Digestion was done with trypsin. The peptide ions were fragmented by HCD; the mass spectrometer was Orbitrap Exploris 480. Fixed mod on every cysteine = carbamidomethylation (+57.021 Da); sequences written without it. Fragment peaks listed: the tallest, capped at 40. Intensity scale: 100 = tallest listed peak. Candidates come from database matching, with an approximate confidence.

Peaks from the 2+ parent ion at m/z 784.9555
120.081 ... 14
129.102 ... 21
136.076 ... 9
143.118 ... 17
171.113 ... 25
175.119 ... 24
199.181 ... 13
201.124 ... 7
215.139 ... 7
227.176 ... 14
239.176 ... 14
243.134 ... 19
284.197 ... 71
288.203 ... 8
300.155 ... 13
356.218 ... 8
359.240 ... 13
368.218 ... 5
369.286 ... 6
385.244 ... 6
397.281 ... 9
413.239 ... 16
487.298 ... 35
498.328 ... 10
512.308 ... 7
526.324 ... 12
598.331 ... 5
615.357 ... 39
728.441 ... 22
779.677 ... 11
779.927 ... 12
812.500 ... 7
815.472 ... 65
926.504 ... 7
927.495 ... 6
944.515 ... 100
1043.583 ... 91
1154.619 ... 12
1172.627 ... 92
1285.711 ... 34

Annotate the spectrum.
175.119 y1 +R; 288.203 y2 +I; 359.240 y3 +A; 487.298 y5 +GA; 615.357 y6 +Q; 728.441 y7 +L; 815.472 y8 +S; 944.515 y9 +E; 1043.583 y10 +V; 1172.627 y11 +E; 1285.711 y12 +L; 171.113 b2 +GL; 284.197 b3 +L; 397.281 b4 +L; 526.324 b5 +E; 598.331 y6-NH3; 926.504 y9-H2O; 927.495 y9-NH3; 1154.619 y11-H2O; 143.118 a2; 369.286 a4; 498.328 a5; 199.181 int LL-CO; 201.124 int SL; 215.139 int LE-CO; 227.176 int LL; 243.134 int LE; 356.218 int LLE

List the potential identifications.
GLLLEVESLQGAAIR - 99%